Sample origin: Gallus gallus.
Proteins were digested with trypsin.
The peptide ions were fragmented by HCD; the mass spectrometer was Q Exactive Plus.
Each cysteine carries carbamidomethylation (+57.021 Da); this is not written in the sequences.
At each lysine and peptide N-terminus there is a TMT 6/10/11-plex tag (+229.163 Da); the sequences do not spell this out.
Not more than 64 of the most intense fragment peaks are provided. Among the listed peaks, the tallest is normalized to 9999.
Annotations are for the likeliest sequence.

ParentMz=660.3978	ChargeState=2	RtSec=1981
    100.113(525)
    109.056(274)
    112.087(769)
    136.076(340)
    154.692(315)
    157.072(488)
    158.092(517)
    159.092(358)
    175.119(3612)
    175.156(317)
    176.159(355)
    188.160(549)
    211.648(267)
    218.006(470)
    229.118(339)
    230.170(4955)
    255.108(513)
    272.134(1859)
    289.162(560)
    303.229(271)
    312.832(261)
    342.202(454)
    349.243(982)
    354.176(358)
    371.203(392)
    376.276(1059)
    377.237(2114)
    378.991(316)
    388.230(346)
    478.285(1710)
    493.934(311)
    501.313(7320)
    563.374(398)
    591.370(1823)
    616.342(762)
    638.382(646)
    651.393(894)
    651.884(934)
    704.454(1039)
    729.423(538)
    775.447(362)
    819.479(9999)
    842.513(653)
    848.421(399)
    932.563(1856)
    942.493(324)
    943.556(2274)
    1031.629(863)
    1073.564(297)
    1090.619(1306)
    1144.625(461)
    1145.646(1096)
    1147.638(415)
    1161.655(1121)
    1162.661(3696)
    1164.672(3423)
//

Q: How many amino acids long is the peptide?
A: 9 residues.

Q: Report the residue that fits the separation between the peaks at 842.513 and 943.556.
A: With a residue mass of 101.048, threonine (T) matches the gap of 101.043.

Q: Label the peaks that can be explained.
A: imm(R-NH3) = 112.09 | y1-NH3 = 158.09 | y1 = 175.12 | LD internal = 229.12 | cleaved tag = 230.17 | y2-NH3 = 272.13 | y2 = 289.16 | LLD internal = 342.20 | a1 = 349.24 | y3-NH3 = 371.20 | b1 = 377.24 | y3 = 388.23 | b2 = 478.29 | y4 = 501.31 | a3 = 563.37 | b3 = 591.37 | y5 = 616.34 | precursor-H2O++ = 651.39 | precursor-NH3++ = 651.88 | b4 = 704.45 | y6 = 729.42 | b5 = 819.48 | y7 = 842.51 | b6 = 932.56 | y8 = 943.56 | b7 = 1031.63

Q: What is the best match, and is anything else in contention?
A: FTLLDIVNR, 0.99

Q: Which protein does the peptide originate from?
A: Chondroitin sulfate proteoglycan 4 (CSPG4, A0A8V0ZIB9), residues 509 to 517.

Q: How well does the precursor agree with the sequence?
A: The expected m/z is 660.3979, making the error -0.1 ppm.

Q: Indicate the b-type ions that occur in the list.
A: b1, b2, b3, b4, b5, b6 and b7.